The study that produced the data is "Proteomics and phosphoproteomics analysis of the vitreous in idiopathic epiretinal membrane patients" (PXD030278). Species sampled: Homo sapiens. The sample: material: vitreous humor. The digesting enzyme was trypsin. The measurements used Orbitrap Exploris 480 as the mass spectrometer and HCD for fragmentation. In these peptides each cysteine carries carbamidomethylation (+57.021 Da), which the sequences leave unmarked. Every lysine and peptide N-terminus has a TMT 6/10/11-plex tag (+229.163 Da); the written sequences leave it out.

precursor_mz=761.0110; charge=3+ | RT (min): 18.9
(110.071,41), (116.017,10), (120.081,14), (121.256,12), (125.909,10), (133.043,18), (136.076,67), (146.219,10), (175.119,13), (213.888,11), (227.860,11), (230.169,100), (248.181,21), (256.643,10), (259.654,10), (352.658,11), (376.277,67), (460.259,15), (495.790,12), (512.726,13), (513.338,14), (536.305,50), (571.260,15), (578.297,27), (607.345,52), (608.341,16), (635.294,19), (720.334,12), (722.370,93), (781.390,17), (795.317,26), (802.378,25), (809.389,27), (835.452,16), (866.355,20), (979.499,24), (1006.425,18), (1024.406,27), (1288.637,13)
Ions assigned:
- y1, 376.277
- y2, 536.305
- y3, 607.345
- y4, 722.370
- y5, 835.452
- y7, 979.499
- b3, 635.294
- b4, 795.317
- b5, 866.355
- b7-H2O, 1006.425
- C(cam) immonium, 133.043
- Y immonium, 136.076
- intact tag, 230.169
Possible identities:
- EM[Oxidation]ECAGTYDGSIDACK, almost certain, 99%
Mods: oxidation on M2 | Error: -0.1 ppm | Matched intensity: 58% | Bonds covered: 9 of 15 | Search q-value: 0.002 | Source protein: Complement factor I (CFI, P05156) | Protein positions: 507-522 | Organism: Homo sapiens